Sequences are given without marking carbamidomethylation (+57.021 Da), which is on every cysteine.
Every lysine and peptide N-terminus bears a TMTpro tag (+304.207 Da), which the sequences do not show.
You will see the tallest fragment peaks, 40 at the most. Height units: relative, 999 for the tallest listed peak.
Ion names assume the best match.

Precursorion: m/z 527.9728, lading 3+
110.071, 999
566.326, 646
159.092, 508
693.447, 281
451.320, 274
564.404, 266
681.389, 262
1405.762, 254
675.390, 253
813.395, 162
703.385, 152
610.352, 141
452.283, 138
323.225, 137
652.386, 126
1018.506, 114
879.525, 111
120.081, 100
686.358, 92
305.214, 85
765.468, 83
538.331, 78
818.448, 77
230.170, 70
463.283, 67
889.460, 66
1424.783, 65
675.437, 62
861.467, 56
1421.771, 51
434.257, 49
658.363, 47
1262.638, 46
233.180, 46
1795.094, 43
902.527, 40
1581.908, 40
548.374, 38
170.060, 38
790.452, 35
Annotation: 451.320 y1 +K | 564.404 y2 +L | 693.447 y3 +E | 879.525 y4 +W | 452.283 b1 +F | 566.326 b2 +N | 703.385 b3 +H | 889.460 b4 +W | 1018.506 b5 +E | 675.437 y3-H2O | 686.358 b3-NH3 | 538.331 a2 | 675.390 a3 | 861.467 a4 | 1581.908 precursor | 110.071 imm H | 120.081 imm F | 159.092 imm W | 305.214 tag ion
Top hit: FNHWELK, probability 99%
Formula: C63[13C]14H114N14[15N]4O17
Cleavages seen: 6 of 6
Neutral mass: 1580.897 Da

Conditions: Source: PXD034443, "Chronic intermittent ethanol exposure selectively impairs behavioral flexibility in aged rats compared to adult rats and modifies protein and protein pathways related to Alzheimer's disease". The sample was obtained from Rattus norvegicus. Enzyme: trypsin. Mass spectrometer: Q Exactive HF.